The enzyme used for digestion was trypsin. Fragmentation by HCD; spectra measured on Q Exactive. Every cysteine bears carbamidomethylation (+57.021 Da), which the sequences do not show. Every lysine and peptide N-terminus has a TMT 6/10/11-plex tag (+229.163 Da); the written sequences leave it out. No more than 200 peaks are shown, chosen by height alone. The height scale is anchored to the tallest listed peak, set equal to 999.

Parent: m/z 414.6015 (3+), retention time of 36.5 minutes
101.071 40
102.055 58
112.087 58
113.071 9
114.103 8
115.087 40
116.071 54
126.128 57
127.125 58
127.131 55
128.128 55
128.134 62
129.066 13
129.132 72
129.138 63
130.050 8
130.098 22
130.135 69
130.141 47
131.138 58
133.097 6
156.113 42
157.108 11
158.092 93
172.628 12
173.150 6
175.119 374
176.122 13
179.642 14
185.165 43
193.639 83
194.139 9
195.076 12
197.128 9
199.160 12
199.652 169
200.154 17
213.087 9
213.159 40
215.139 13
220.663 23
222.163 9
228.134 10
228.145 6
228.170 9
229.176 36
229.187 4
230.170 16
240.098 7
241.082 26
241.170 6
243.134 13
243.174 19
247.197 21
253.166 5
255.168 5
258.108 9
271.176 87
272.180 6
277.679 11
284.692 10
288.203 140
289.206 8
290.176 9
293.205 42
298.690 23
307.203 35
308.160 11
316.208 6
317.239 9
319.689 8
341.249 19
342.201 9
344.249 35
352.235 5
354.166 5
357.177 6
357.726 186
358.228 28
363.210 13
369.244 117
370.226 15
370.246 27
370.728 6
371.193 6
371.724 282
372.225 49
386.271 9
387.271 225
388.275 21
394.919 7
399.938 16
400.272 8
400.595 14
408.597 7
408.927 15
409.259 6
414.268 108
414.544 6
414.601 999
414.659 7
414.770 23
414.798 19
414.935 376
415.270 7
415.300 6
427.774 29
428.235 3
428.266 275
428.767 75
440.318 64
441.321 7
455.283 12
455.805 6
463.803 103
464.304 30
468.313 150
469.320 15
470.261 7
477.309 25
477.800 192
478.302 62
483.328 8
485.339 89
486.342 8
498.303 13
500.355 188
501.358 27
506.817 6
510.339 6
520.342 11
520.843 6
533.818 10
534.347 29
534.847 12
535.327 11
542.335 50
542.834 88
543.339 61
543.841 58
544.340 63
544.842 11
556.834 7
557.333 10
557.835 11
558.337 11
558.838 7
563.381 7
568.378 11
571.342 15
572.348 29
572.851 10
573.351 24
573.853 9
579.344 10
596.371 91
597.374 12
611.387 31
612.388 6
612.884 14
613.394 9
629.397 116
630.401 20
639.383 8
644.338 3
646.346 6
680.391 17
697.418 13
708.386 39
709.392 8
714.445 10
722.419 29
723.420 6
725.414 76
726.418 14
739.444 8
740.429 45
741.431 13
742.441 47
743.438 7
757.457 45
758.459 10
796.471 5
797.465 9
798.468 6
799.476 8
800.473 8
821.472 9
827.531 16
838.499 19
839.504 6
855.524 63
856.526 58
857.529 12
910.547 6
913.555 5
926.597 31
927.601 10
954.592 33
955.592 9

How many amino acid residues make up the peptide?
It contains 8 residues.

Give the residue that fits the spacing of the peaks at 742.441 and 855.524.
The two peaks differ by 113.083; this matches leucine or isoleucine (L/I), residue mass 113.084.

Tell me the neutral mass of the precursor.
(m/z − 1.00728) × 3 = 1240.783 Da.

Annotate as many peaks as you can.
- 101.071: immonium Q
- 102.055: immonium E
- 112.087: immonium R-17
- 126.128: tag reporter
- 127.125: tag reporter
- 127.131: tag reporter
- 128.128: tag reporter
- 128.134: tag reporter
- 129.132: tag reporter
- 129.138: tag reporter
- 130.135: tag reporter
- 130.141: tag reporter
- 131.138: tag reporter
- 157.108: y1-18
- 158.092: y1-17
- 175.119: y1
- 176.122: y1 iso1
- 185.165: internal LV-28
- 193.639: b1(2+)
- 194.139: b1(2+) iso1
- 213.159: internal LV
- 215.139: internal EL-28
- 228.134: internal VQ
- 230.170: cleaved tag
- 240.098: internal QE-18
- 243.134: internal EL
- 243.174: b2(2+)
- 258.108: internal QE
- 271.176: y2-17
- 272.180: y2-17 iso1
- 288.203: y2
- 289.206: y2 iso1
- 298.690: b3-17(2+)
- 307.203: b3(2+)
- 342.201: internal ELV
- 357.177: internal VQE
- 363.210: b4-17(2+)
- 370.226: y6-18(2+)
- 370.728: y6-18(2+) iso1
- 371.193: internal QEL
- 371.724: b4(2+)
- 372.225: b4(2+) iso1
- 386.271: b1
- 387.271: y3
- 388.275: y3 iso1
- 408.597: p-18(3+)
- 408.927: p-17(3+)
- 409.259: p-17(3+) iso1
- 414.601: p(3+)
- 428.266: b5(2+)
- 428.767: b5(2+) iso1
- 455.283: internal ELVL
- 468.313: b2-17
- 469.320: b2-17 iso1
- 470.261: internal VQEL
- 477.800: b6(2+)
- 478.302: b6(2+) iso1
- 483.328: y4-17
- 485.339: b2
- 486.342: b2 iso1
- 500.355: y4
- 501.358: y4 iso1
- 534.347: b7(2+)
- 534.847: b7(2+) iso1
- 596.371: b3-17
- 597.374: b3-17 iso1
- 611.387: y5-18
- 612.388: y5-18 iso1
- 613.394: b3
- 629.397: y5
- 630.401: y5 iso1
- 714.445: a4
- 725.414: b4-17
- 726.418: b4-17 iso1
- 739.444: y6-18
- 740.429: y6-17
- 741.431: y6-17 iso1
- 742.441: b4
- 743.438: b4 iso1
- 757.457: y6
- 758.459: y6 iso1
- 827.531: a5
- 838.499: b5-17
- 839.504: b5-17 iso1
- 855.524: b5
- 856.526: b5 iso1
- 857.529: b5 iso2
- 926.597: a6
- 927.601: a6 iso1
- 954.592: b6
- 955.592: b6 iso1

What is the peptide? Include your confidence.
RVQELVLR (firm, 99%)

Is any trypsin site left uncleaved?
Number missed: 1, directly after R1.

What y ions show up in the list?
y1, y2, y3, y4, y5 and y6.

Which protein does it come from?
Leukocyte antigen CD37 (Cd37, P31053), residues 118 to 125.